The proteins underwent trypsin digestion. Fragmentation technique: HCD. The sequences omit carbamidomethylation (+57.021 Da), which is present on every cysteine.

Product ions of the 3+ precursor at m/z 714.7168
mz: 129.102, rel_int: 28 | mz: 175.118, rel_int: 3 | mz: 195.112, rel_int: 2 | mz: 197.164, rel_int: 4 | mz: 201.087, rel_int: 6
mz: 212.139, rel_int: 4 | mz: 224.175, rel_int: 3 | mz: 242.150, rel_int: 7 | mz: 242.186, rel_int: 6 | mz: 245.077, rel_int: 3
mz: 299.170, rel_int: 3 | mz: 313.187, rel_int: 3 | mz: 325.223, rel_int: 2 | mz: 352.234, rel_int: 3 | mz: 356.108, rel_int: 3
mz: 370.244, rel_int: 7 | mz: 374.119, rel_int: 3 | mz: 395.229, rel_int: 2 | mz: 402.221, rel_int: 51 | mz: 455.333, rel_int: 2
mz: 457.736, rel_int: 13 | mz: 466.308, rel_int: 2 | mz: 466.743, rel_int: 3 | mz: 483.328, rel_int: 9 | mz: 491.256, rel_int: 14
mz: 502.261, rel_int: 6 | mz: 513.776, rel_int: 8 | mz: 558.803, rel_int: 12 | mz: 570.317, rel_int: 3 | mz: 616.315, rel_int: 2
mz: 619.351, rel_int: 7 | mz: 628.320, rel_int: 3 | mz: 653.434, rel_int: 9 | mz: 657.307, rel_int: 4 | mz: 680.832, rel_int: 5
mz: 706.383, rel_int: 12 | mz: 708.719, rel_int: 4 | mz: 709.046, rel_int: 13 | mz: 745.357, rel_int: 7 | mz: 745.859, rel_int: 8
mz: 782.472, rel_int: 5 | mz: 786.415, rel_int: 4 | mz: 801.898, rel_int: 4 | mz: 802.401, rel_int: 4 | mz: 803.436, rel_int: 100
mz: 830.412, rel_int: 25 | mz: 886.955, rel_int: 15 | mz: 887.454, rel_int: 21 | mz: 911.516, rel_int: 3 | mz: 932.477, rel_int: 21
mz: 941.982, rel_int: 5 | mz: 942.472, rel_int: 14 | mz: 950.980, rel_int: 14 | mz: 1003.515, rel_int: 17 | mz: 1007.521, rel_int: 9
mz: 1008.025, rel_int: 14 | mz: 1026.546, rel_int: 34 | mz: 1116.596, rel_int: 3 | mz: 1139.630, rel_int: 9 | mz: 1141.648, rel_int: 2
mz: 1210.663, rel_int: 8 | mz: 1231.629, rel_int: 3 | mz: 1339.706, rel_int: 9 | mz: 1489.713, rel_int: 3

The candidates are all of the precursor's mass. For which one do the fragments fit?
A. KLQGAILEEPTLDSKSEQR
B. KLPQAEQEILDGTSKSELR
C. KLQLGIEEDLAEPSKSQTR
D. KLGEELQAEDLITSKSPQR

KLQLGIEEDLAEPSKSQTR, option C. Matched b and y ions per candidate: 6 for A, 4 for B, 34 for C and 7 for D.

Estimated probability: 99%
Assigned peaks:
175.118,y1+
201.087,int(AE)
224.175,b2-H2O+
242.150,int(LQ)
242.186,b2+
245.077,int(ED)
299.170,int(QLG)
313.187,int(PSK)
352.234,b3-H2O+
356.108,int(EED-H2O)
370.244,b3+
374.119,int(EED)
402.221,y7++
455.333,a4+
457.736,y8-H2O++
466.743,y8++
483.328,b4+
491.256,y4+
502.261,y9++
513.776,b9++
558.803,y10++
570.317,b10++
616.315,y11++
619.351,y5+
653.434,b6+
680.832,y12++
706.383,y6+
708.719,p-H2O+++
709.046,p-NH3+++
745.357,y13++
745.859,y13++ isotope
782.472,b7+
786.415,y7-NH3+
801.898,y14++
802.401,y14++ isotope
803.436,y7+
830.412,y15++
886.955,y16++
887.454,y16++ isotope
911.516,b8+
932.477,y8+
941.982,y17-H2O++
942.472,y17-NH3++
950.980,y17++
1003.515,y9+
1007.521,y18++
1008.025,y18++ isotope
1026.546,b9+
1116.596,y10+
1139.630,b10+
1210.663,b11+
1231.629,y11+
1339.706,b12+
1489.713,y13+